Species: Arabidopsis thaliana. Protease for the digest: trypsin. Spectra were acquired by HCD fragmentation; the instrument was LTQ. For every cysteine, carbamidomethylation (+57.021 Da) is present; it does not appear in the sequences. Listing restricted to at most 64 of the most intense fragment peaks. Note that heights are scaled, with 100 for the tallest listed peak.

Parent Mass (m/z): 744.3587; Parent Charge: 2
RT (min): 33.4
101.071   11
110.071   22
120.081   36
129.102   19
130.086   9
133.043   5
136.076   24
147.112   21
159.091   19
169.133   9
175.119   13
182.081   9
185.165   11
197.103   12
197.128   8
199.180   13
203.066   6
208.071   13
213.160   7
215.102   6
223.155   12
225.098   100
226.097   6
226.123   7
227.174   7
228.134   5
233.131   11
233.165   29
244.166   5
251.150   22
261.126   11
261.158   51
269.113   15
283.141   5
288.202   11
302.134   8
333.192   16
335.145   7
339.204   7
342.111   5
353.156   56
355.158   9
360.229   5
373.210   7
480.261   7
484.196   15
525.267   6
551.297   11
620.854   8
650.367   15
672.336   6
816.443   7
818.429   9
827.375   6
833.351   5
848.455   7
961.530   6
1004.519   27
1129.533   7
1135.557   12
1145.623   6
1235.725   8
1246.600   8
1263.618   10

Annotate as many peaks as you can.
ion	m/z
immonium Q	101.071
immonium H	110.071
immonium F	120.081
y1-H2O	129.102
y1-NH3	130.086
y1	147.112
immonium W	159.091
a2	197.103
b2	225.098
internal QV	228.134
y2	333.192
b3-H2O	335.145
b3	353.156
internal PEQ	355.158
y3	480.261
b4	484.196
internal PEQVA	525.267
y4	551.297
y5	650.367
internal PEQVAF	672.336
y8	1004.519
y9	1135.557
y10-NH3	1246.600
y10	1263.618

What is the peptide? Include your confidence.
SHQMPEQVAFWK
Assignment confidence: 0.99